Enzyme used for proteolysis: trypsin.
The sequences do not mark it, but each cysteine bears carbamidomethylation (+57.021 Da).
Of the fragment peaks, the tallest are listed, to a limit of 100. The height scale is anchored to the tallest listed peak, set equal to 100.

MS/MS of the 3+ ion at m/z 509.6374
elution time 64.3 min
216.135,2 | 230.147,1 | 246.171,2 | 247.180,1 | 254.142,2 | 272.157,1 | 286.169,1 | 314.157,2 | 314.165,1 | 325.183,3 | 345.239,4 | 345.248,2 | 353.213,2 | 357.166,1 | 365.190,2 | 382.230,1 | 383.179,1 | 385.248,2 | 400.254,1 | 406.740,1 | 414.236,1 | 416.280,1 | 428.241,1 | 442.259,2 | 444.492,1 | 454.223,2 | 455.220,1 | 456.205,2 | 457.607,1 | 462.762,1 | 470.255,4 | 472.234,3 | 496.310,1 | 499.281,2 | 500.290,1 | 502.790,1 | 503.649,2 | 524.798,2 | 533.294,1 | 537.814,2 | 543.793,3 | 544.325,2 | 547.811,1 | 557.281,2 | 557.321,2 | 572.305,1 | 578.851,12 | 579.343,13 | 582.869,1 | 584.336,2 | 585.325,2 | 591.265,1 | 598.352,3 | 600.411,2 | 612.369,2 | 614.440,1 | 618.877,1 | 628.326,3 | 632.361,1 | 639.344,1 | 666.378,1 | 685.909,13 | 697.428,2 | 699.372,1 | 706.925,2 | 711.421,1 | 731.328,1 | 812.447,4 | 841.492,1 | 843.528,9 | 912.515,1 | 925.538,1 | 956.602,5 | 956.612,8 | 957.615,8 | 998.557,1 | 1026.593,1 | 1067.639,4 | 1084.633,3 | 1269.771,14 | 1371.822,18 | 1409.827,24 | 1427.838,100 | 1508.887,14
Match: VGTLAELKDALAVVK, high
Mods: none
Formula: C69H123N17O21
Calculated mass: 1525.9079 Da
Backbone bonds with an ion: 12 of 14
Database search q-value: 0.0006
Observed mass: 1525.890 Da
Stretches of unproven order: V13-K15
Marked peaks: 230.147 a3; 272.157 internal GTL; 345.248 y3; 353.213 b4-H2O; 406.740 b8++; 416.280 y4; 442.259 b5; 457.607 y13+++; 503.649 precursor-H2O+++; 547.811 b11-NH3++; 578.851 y11++; 600.411 y6; 632.361 b13-H2O++; 666.378 b7-H2O; 685.909 y13++; 697.428 y7-H2O; 843.528 y8; 956.612 y9; 957.615 y9 isotope; 998.557 b10; 1067.639 y10-H2O; 1269.771 y12; 1409.827 y14-H2O; 1427.838 y14